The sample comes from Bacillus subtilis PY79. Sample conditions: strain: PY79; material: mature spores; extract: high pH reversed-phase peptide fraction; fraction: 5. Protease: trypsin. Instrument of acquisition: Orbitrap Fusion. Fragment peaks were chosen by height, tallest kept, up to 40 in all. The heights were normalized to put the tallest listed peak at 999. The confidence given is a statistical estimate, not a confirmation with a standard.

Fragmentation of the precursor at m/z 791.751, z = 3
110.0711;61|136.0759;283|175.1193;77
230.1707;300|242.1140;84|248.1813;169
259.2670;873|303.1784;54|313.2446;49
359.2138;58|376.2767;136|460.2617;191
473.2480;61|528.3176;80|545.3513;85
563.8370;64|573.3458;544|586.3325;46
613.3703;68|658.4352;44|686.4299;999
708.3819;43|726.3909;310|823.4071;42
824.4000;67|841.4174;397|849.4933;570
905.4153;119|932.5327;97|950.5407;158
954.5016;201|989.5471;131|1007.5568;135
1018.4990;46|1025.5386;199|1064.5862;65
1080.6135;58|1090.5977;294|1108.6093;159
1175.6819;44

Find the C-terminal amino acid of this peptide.
R, that is, arginine.

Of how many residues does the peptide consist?
It contains 20 residues.

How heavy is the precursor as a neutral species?
Applying (m/z − 1.00728) × 3 yields 2372.231 Da.

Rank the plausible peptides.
{"(+229.16)-ETILYTGTIALNGM(+15.99)LSM(+15.99)GAR": "high"}

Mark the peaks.
136.0759 imm(Y), 175.1193 y_1, 230.1707 intact tag, 303.1784 y_3, 359.2138 b_1, 460.2617 b_2, 473.2480 y_5-64, 545.3513 a_3, 573.3458 b_3, 586.3325 y_6-64, 658.4352 a_4, 686.4299 b_4, 849.4933 b_5, 932.5327 b_6-18, 950.5407 b_6, 989.5471 b_7-18, 1007.5568 b_7, 1080.6135 a_8, 1090.5977 b_8-18, 1108.6093 b_8

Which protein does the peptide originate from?
Probable NADH-dependent butanol dehydrogenase 1 (yugJ, O05239), residues 242 to 261.

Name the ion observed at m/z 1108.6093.
The ion b_8 gives the peak at m/z 1108.6093; it corresponds to the first 8 residues (ETILYTGT), charge 1+.

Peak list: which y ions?
y1 and y3.